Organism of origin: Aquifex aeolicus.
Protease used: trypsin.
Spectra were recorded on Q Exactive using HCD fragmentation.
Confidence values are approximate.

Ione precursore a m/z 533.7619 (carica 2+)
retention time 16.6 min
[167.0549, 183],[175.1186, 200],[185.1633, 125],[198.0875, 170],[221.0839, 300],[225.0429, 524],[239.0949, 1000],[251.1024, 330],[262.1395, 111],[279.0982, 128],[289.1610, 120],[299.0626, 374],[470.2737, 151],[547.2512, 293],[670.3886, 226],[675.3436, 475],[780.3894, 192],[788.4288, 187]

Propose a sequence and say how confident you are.
DYIKEENR (high, 99%)

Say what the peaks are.
175.1186 (y1), 251.1024 (a2), 279.0982 (b2), 289.1610 (y2), 547.2512 (y4), 675.3436 (y5), 788.4288 (y6)